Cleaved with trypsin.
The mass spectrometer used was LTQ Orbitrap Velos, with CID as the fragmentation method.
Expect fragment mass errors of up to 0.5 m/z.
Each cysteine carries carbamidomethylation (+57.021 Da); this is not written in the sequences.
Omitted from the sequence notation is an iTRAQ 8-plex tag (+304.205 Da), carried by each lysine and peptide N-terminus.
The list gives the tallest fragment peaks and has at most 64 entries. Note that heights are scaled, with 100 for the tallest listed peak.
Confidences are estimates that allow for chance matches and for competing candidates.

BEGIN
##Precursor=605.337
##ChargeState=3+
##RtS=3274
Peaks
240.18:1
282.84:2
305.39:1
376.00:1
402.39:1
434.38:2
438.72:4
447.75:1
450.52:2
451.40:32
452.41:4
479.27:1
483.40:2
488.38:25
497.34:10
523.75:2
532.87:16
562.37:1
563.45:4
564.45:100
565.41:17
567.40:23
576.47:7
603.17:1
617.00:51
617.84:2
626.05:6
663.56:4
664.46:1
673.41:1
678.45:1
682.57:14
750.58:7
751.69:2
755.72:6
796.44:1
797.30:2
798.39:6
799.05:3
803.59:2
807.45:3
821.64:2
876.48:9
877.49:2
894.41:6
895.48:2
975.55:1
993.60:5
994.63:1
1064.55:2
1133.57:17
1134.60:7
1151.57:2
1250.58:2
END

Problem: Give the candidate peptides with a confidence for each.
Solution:
- EDEESVASVIK: 99%

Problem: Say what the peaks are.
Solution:
y2: 564.45
b9-H2O²⁺: 617.00
y1: 451.40
b6-H2O²⁺: 488.38
b8-H2O²⁺: 567.40
b8-H2O: 1133.57
y2+i: 565.41
b7²⁺: 532.87
b10²⁺: 682.57
b6²⁺: 497.34
b5-H2O: 876.48
b8-H2O+i: 1134.60
y4: 750.58
b8²⁺: 576.47
b5: 894.41
b9²⁺: 626.05
b6: 993.60
b5-H2O²⁺: 438.72
y3: 663.56
y1+i: 452.41
b4: 807.45
y5: 821.64
b7: 1064.55
b7-H2O²⁺: 523.75
b5-H2O+i: 877.49
y4+i: 751.69
b5+i: 895.48
b8: 1151.57
b6+i: 994.63
y3+i: 664.46